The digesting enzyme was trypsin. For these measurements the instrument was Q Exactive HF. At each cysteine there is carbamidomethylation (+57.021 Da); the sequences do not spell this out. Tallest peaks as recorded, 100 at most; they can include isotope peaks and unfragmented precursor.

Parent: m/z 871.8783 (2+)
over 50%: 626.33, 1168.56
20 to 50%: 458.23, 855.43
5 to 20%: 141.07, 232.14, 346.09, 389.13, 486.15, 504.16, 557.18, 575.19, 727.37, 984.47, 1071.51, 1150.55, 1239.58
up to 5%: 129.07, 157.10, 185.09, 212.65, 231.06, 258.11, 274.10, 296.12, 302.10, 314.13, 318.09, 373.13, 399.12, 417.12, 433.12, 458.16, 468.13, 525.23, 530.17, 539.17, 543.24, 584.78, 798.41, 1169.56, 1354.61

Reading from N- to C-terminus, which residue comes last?
R = arginine.

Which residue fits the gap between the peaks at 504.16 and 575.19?
The observed gap, 71.03, agrees with the residue mass of alanine (A), 71.04.

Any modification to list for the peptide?
No, none to report.

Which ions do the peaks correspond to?
232.14: y2 +GR, 458.23: y4 +PE, 626.33: y6 +PA, 727.37: y7 +T, 798.41: y8 +A, 855.43: y9 +G, 984.47: y10 +E, 1071.51: y11 +S, 1168.56: y12 +P, 584.78: y12^2, 1239.58: y13 +A, 1354.61: y14 +D, 274.10: b3 +ASD, 389.13: b4 +D, 504.16: b5 +D, 575.19: b6 +A, 1150.55: y12-H2O, 141.07: b2-H2O, 486.15: b5-H2O, 557.18: b6-H2O, 129.07: int GA, 157.10: int PS-CO, 185.09: int PS, 231.06: int DD, 258.11: int EGA, 296.12: int PSE-H2O, 302.10: int DDA, 314.13: int PSE, 318.09: int SDD, 346.09: int DDD, 417.12: int DDDA, 433.12: int SDDD, 543.24: int PSEGAT, 1169.56: y12+i

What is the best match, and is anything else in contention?
ASDDDAPSEGATPAPEGR
Certainty: almost certain
Alternative assignments: none in contention

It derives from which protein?
Lipoprotein signal peptidase (lspA, A0AAJ5VDM5, Microbacterium maritypicum), residues 209 to 226.

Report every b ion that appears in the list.
b3, b4, b5 and b6.